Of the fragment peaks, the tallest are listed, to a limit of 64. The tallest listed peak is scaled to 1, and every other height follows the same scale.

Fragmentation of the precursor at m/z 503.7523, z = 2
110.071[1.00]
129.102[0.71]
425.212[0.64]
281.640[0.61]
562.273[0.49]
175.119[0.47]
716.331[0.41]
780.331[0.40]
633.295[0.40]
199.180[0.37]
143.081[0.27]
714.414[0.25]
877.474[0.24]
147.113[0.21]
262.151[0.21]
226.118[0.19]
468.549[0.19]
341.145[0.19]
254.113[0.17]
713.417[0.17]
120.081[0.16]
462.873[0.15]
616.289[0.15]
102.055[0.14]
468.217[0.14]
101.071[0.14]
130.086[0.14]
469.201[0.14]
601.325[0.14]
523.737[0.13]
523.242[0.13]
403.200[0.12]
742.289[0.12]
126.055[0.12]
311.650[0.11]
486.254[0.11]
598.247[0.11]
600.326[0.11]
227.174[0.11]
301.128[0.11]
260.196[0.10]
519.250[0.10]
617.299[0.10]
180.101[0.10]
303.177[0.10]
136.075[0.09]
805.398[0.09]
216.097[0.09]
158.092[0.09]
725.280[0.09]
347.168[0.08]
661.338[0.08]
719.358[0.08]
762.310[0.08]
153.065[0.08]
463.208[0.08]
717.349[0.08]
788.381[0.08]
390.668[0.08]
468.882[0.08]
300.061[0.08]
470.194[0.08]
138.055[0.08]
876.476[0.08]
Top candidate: LLM(ox)NSEQR
ID confidence: 0.99
Runners-up: nothing close
Mods: oxidation on M3; Theoretical neutral mass: 1005.4913 Da; Precursor error: -1.3 ppm; Intensity explained: 24%; Cleavages seen: 5 of 7; Protein: Guided entry of tail-anchored proteins factor CAMLG (Camlg, P49070); Taxon: Mus musculus
Fragment ions: 175.12 y1, 303.18 y2, 519.25 y4, 633.30 y5, 780.33 y6, 390.67 y6++, 227.17 b2, 158.09 y1-NH3, 716.33 y6-CH4SO, 762.31 y6-H2O, 199.18 a2, 101.07 imm(Q), 102.06 imm(E)

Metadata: The sample was sourced from Mus musculus. Experimental condition: genotype: wild type; material: lung; extract: integral membrane fraction (carbonate-extracted); time: adult. Cleavage enzyme: trypsin.